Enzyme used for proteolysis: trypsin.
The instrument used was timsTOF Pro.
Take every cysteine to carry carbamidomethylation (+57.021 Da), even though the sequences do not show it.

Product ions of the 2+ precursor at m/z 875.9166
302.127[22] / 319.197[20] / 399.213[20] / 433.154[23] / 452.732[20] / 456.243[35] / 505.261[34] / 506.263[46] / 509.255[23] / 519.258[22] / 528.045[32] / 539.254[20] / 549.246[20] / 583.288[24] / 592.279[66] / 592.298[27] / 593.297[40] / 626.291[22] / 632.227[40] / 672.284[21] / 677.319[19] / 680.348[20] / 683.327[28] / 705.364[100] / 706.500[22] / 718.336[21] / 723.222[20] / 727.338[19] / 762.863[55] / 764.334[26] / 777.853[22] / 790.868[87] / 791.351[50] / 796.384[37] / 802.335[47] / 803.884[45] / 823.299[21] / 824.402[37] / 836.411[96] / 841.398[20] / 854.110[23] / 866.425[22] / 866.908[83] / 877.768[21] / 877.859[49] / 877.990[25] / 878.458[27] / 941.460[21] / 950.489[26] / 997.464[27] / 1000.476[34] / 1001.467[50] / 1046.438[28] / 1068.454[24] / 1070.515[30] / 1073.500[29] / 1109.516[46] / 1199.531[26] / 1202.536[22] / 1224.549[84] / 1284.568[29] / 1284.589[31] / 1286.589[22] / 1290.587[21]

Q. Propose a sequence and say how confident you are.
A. AVLDGADCIMLSGETAK
Confidence in the match: 0.99

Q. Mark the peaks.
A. 319.197 (y3); 456.243 (b5); 505.261 (y5); 592.298 (y6); 705.364 (y7); 790.868 (y15(2+)); 802.335 (b8); 836.411 (y8); 866.908 (p-H2O(2+)); 1046.438 (b10); 1109.516 (y10); 1224.549 (y11)

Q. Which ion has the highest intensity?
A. The ion observed at m/z 705.364 is y7. It represents the last 7 residues (LSGETAK), charge 1+.

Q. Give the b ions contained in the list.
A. b5, b8 and b10.

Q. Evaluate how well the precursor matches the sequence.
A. The error is -5.2 ppm relative to the theoretical m/z of 875.9211.